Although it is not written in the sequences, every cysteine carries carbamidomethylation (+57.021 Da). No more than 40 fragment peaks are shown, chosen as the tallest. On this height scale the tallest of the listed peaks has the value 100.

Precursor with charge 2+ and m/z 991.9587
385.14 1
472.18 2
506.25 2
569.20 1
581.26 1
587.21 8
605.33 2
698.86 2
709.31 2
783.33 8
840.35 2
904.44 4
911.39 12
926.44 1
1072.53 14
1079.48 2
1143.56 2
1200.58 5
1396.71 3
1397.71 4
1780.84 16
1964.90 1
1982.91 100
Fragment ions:
m/z 472.18: b5
m/z 506.25: y4
m/z 569.20: b6-H2O
m/z 581.26: int(PDDPVG)
m/z 587.21: b6
m/z 605.33: y5
m/z 698.86: y14^2+
m/z 783.33: b8
m/z 840.35: b9
m/z 904.44: y8
m/z 911.39: b10
m/z 926.44: y19^2+
m/z 1072.53: y10
m/z 1079.48: b12
m/z 1143.56: y11
m/z 1200.58: y12
m/z 1396.71: y14
m/z 1397.71: y14 iso1
m/z 1780.84: y18
m/z 1982.91: precursor
Top candidate: MAGPDDPVGAPAPSDVTETR (confidence 99%)
Formula: C82H131N23O32S
Explained intensity: 98%
Bond coverage: 10 of 19
Source protein: Uncharacterized protein (CCNA_00877, A0A0H3C4U2)
Species: Caulobacter vibrioides
Residues whose order the peaks leave open: G3-D5, P7-V8, P11-A12, P13-D15, T17-R20

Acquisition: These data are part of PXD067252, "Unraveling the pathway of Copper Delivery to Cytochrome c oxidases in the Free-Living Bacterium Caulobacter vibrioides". Sample: Caulobacter vibrioides NA1000. Sample conditions: strain: NA1000; material: whole cells. The digest was prepared with trypsin. Analysis was carried out on timsTOF Pro.